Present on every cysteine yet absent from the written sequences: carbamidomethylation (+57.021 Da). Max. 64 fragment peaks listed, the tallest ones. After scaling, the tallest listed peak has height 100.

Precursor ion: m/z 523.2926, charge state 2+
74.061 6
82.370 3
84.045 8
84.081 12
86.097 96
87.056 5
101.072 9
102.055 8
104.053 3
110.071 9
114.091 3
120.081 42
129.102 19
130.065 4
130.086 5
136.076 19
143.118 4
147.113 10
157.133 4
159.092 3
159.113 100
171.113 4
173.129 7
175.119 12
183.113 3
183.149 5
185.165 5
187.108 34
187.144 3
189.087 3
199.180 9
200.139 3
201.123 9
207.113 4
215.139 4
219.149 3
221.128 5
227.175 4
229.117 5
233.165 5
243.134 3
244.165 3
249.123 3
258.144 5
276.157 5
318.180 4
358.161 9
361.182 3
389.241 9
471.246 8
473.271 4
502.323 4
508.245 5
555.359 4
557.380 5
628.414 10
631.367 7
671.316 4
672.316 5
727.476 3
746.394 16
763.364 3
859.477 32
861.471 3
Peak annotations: {"imm E-H2O": 84.045, "imm K-NH3": 84.081, "imm L/I": 86.097, "imm E": 102.055, "y1-H2O": 129.102, "y1-NH3": 130.086, "y1": 147.113, "a2": 159.113, "b2": 187.108, "internal IL-CO": 199.180, "internal LD-CO": 201.123, "internal EI-CO": 215.139, "internal IL": 227.175, "internal LD": 229.117, "internal EI": 243.134, "y2-H2O": 258.144, "y2": 276.157, "internal LDE": 358.161, "y3": 389.241, "internal LDEI": 471.246, "y4": 502.323, "y5": 631.367, "y6": 746.394, "y7": 859.477}
Leading candidate: SVLDEILEK 99%
Molecular formula: C46H80N10O17; Calculated mass: 1044.5703 Da; Precursor error: +0.3 ppm; Explained intensity: 64%; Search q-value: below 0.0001; Precursor neutral mass: 1044.571 Da; Order not shown by the fragments: S1-V2

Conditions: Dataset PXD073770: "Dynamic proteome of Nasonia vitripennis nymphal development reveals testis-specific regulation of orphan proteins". Species sampled: Nasonia vitripennis. Digest: trypsin. MS used: Q Exactive HF.